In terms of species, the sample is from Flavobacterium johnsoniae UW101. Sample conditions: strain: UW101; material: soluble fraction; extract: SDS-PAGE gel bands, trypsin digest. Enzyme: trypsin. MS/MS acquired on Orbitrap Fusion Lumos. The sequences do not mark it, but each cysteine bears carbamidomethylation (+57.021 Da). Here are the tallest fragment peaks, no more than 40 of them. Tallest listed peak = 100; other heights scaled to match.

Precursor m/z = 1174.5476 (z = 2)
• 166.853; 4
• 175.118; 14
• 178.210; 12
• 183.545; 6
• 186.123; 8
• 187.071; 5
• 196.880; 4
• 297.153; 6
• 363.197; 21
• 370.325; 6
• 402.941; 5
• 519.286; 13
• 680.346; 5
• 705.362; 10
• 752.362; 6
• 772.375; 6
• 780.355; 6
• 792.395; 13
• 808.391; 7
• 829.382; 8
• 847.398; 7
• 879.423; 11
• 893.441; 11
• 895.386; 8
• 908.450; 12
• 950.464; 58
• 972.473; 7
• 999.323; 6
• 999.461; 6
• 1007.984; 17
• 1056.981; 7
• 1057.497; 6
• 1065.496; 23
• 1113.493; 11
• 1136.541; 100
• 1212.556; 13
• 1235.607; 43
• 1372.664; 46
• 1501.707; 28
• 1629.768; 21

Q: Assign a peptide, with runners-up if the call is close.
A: {"FAN[Deamidated]AEGKQEHVWGTSWGVSTR": "very high, 98%"}

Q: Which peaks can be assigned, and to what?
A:
mz,ion
175.118,y(1)
186.123,int(GK)
187.071,int(AN[Deamidated])
363.197,y(3)
519.286,y(5)
705.362,y(6)
792.395,y(7)
829.382,b(8)-H2O
893.441,y(8)
950.464,y(9)
972.473,y(17)++
999.461,y(18)-NH3++
1007.984,y(18)++
1056.981,y(19)-NH3++
1065.496,y(19)++
1113.493,b(10)
1136.541,y(10)
1212.556,b(11)
1235.607,y(11)
1372.664,y(12)
1501.707,y(13)
1629.768,y(14)

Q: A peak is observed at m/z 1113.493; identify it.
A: The ion b(10) gives the peak at m/z 1113.493; it corresponds to the first 10 residues (FANAEGKQEH), charge 1+.